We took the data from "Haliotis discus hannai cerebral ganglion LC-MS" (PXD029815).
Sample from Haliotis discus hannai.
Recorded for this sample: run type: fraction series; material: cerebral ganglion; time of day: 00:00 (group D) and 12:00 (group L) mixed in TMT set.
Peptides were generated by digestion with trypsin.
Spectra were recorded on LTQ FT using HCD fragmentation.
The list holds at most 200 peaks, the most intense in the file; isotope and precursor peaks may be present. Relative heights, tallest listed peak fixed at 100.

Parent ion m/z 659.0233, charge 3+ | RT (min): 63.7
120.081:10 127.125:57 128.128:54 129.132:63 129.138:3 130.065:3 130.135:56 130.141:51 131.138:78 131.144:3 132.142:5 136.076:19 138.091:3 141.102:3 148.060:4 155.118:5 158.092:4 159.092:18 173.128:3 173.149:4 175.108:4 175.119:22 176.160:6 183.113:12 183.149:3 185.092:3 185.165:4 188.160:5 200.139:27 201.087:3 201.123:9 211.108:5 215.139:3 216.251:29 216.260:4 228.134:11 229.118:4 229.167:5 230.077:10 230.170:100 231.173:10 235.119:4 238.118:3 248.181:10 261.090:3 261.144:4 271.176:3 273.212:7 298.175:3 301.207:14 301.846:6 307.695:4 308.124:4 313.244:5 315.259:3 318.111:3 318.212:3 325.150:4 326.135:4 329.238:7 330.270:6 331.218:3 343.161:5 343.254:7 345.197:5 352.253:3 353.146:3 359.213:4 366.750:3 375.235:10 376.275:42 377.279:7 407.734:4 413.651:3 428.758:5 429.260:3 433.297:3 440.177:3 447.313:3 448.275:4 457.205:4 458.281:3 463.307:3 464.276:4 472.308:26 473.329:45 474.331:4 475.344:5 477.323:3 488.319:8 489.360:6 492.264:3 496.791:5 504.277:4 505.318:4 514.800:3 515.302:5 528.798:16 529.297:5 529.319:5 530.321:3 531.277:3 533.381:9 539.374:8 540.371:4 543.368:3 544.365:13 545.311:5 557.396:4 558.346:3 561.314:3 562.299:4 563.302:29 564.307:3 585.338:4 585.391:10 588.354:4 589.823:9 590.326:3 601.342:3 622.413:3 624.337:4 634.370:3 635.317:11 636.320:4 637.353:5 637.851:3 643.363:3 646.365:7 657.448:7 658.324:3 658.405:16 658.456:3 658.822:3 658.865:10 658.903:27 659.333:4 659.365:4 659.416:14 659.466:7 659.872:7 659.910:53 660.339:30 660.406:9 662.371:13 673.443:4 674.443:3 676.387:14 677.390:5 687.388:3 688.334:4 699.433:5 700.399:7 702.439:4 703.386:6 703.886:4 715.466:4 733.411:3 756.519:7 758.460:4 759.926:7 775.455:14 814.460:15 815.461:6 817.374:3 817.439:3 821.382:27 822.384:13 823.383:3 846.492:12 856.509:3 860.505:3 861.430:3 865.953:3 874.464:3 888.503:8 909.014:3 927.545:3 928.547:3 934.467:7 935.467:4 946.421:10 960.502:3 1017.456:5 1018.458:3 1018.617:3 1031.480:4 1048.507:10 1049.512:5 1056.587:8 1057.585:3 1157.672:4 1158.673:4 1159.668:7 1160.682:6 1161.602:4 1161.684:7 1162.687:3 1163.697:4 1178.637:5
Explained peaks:
127.125  tag reporter
128.128  tag reporter
129.132  tag reporter
129.138  tag reporter
130.135  tag reporter
130.141  tag reporter
131.138  tag reporter
131.144  tag reporter
132.142  tag reporter M+1
158.092  y1-NH3
175.119  y1
230.170  cleaved tag
231.173  cleaved tag M+1
271.176  y2-NH3
330.270  a1
375.235  y3
407.734  b5++
464.276  b6++
472.308  b2
504.277  y4
557.396  a3
585.391  b3
635.317  y5
636.320  y5 M+1
699.433  b4
814.460  b5
815.461  b5 M+1
821.382  y7
822.384  y7 M+1
823.383  y7 M+2
927.545  b6
928.547  b6 M+1
934.467  y8
935.467  y8 M+1
1031.480  y9-NH3
1048.507  y9
1049.512  y9 M+1
1161.602  y10
Putative peptide: K[TMT6plex]NLNDLNLGEMESLR
Posterior probability: 98%
Other possibilities: nothing close
Modified residues: a TMT 6/10/11-plex tag on K1; Chemical formula: C80[13C]4H144N23[15N]O28S; Error: +3.7 ppm; Share of listed intensity explained: 39%; Bond coverage: 11 of 14; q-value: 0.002; Source protein: Hemocyanin type 1 (A0A7R6RYX0); Residues: 1277-1291; Measured neutral mass: 1974.048 Da; Order not fixed by the main ion series: K1-N2, G9-E10, S13-L14